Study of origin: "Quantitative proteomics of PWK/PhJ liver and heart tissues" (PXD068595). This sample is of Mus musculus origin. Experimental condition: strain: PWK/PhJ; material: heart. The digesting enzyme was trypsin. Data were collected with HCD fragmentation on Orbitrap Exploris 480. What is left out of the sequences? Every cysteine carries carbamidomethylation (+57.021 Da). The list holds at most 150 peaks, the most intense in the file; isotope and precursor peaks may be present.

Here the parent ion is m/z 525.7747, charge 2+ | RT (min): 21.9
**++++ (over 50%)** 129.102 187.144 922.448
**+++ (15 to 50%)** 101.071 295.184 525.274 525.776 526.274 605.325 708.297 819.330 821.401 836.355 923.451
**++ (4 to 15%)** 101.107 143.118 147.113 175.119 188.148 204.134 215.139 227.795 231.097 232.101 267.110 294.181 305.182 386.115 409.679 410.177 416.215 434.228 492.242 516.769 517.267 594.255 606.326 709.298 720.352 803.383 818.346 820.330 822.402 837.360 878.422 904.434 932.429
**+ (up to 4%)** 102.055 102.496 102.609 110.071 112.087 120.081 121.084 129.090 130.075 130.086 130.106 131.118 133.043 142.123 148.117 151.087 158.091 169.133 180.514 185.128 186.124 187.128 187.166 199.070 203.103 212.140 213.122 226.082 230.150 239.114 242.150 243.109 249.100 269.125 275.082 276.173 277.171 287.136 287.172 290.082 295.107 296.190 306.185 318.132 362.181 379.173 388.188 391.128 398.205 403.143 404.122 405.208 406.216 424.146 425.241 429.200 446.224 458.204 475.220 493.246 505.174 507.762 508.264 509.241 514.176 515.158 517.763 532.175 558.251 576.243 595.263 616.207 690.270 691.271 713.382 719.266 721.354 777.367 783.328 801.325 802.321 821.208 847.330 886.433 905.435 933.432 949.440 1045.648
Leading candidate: KTTDISTER (confidence 99%)
PTMs: none
Molecular formula: C42H75N13O18
Calculated monoisotopic mass: 1049.5353 Da
Bonds covered: 7 of 8
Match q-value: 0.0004
Species: Mus musculus
Order not fixed by the main ion series: T7-E8
Ions assigned: 101.107 (a1), 102.055 (Imm-E), 112.087 (Imm-R-NH3), 158.091 (y1-NH3), 175.119 (y1), 212.140 (b2-H2O), 213.122 (b2-NH3), 230.150 (b2), 287.136 (y2-NH3), 318.132 (int TTD), 405.208 (y3), 406.216 (y3 13C), 429.200 (b4-NH3), 446.224 (b4), 492.242 (y4), 493.246 (y4 13C), 516.769 (p-H2O^2), 517.267 (p-H2O^2 13C), 517.763 (p-H2O^2 13C2), 525.776 (p^2), 526.274 (p^2 13C), 605.325 (y5), 606.326 (y5 13C), 720.352 (y6), 721.354 (y6 13C), 803.383 (y7-H2O), 821.401 (y7), 822.402 (y7 13C), 904.434 (y8-H2O), 905.435 (y8-H2O 13C), 922.448 (y8), 923.451 (y8 13C)
Likely interfering peptide: TLQNCETGK [z=2] - 147.113 (y1), 204.134 (y2), 215.139 (b2), 305.182 (y3), 434.228 (y4), 594.255 (y5), 708.297 (y6), 836.355 (y7), 949.440 (y8)